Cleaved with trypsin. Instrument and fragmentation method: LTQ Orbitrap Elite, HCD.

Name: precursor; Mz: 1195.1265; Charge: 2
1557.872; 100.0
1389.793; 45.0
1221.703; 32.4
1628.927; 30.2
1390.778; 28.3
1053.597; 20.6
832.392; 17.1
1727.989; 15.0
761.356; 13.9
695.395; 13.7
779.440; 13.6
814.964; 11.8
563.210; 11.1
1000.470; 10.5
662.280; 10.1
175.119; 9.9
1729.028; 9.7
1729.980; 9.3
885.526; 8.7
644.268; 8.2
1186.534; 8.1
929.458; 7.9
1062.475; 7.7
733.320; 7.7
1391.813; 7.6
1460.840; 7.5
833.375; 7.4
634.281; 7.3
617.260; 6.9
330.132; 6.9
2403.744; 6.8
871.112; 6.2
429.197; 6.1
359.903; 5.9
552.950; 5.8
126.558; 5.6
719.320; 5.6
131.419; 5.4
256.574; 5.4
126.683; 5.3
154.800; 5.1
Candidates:
1) FGQDDVVAPAPAPAPAPVVETK(cam)R: 30%
2) FGQDDVVAPAPAPAPAPVVE(cam)TKR: 10%
These differ only in where the modification sits.
Measured neutral mass: 2388.238 Da
Labelled peaks for the leading candidate:
175.12  y1+
330.13  internal DDV
429.20  internal DDVV
563.21  b5+
634.28  a6+
644.27  b6-H2O+
662.28  b6+
695.40  y13++
761.36  b7+
779.44  y15++
814.96  y16++
832.39  b8+
885.53  y7+
1000.47  b10+
1053.60  y9+
1221.70  y11+
1389.79  y13+
1460.84  y14+
1557.87  y15+
1628.93  y16+
1727.99  y17+